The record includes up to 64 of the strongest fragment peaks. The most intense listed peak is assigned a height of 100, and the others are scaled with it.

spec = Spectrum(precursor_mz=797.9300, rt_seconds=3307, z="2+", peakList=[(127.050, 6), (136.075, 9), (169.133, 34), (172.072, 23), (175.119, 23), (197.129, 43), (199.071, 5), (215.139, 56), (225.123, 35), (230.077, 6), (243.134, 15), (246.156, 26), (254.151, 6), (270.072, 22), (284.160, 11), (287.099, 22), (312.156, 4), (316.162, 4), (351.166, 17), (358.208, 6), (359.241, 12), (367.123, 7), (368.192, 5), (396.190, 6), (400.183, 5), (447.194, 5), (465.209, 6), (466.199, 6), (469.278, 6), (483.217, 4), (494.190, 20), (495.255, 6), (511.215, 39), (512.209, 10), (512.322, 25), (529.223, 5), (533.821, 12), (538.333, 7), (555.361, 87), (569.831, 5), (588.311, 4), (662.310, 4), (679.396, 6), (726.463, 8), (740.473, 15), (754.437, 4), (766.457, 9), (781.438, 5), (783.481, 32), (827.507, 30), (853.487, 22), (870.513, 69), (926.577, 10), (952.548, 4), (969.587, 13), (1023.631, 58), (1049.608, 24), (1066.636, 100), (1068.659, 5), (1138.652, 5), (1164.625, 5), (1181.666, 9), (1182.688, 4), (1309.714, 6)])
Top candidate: ELGNDPVSGK(carb)PVIAR 90%
Molecular formula: C68H115N21O23; Mass error: -1.3 ppm; Neutral mass: 1593.845 Da; Residues the ladder does not order: E1-L2, G3-N4, P11-V12
Matched peaks:
y1: 175.119
y2: 246.156
y3: 359.241
y5: 555.361
y6: 726.463
y7: 783.481
y8: 870.513
y9: 969.587
y10: 1066.636
y10^2+: 533.821
y11: 1181.666
b2: 243.134
b5: 529.223
y5-NH3: 538.333
y7-NH3: 766.457
y8-NH3: 853.487
y10-NH3: 1049.608
b2-H2O: 225.123
b4-H2O: 396.190
b5-H2O: 511.215
a2: 215.139
internal PV-CO: 169.133
internal GN: 172.072
internal PV: 197.129
internal ND: 230.077
internal PVS: 284.160
internal GND: 287.099
internal DPV: 312.156
internal SGK(carb): 316.162
internal LGND: 400.183

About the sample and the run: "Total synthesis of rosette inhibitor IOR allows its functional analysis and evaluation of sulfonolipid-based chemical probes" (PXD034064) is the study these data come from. enzyme=trypsin.